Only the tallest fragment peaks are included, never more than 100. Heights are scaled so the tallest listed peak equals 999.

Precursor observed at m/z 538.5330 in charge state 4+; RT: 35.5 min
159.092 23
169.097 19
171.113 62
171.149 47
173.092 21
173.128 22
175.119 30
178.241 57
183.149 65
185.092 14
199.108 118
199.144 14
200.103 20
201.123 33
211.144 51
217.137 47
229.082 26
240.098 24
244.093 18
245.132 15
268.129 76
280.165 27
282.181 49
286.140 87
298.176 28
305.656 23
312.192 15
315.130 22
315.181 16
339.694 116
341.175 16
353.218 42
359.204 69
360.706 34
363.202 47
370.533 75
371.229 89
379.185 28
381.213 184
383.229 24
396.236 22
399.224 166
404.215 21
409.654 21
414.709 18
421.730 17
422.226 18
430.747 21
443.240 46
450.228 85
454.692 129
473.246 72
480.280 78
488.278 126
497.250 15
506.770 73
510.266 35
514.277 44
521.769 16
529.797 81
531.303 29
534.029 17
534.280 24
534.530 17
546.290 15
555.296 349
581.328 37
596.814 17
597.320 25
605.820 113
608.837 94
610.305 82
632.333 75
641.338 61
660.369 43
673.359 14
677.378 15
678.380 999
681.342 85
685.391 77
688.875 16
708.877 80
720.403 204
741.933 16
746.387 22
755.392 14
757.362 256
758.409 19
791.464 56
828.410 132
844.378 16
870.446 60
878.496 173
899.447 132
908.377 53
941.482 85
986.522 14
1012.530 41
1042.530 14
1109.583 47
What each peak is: y1 = 175.119, y3 = 359.204, y4 = 473.246, y5 = 610.305, y5++ = 305.656, y6 = 681.342, y6++ = 341.175, y7 = 828.410, y7++ = 414.709, y8 = 899.447, y8++ = 450.228, y9 = 1012.530, y9++ = 506.770, y10 = 1109.583, y10++ = 555.296, y10+++ = 370.533, y11++ = 605.820, y11+++ = 404.215, y12++ = 641.338, y14++ = 755.392, b2 = 315.181, b3 = 443.240, b4 = 514.277, b6 = 757.362, b6++ = 379.185, b7 = 870.446, b8 = 941.482, b9 = 1042.530, b9++ = 521.769, y10-H2O++ = 546.290, y11-H2O++ = 596.814, y12-H2O++ = 632.333, y13-H2O++ = 688.875, y14-H2O++ = 746.387, b4-NH3 = 497.250, parent-H2O++++ = 534.029, parent-NH3++++ = 534.280, internal-PLA = 282.181, internal-TPL = 312.192, internal-AQD = 315.130, internal-LATP = 383.229, imm W = 159.092, parent-NH3++++ 13C = 534.530
Assignment: KWQAQDLATPLAFAHNPSR - high
Molecular formula: C97H147N29O27
Monoisotopic mass: 2150.1021 Da
Intensity explained: 38%
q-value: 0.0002
Protein: NAD-dependent protein deacylase sirtuin-5, mitochondrial (SIRT5, Q9NXA8)
Position in protein: 79-97
Protein's organism: Homo sapiens

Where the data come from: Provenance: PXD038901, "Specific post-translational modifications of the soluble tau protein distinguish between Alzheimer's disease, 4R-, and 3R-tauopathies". The sample was obtained from Homo sapiens. Sarkosyl fractionation of cortex; soluble tau immunoprecipitated (HJ8.7), insoluble pellet urea-solubilised; trypsin digestion; nanoLC C18, Orbitrap Fusion Lumos, DDA HCD for PTMs and SureQuant PRM with AQUA peptides for isoforms. Recorded for this sample: material: post mortem brain cortex. Proteins were subjected to digestion with trypsin. Instrument: Orbitrap Fusion Lumos (fragmentation by HCD).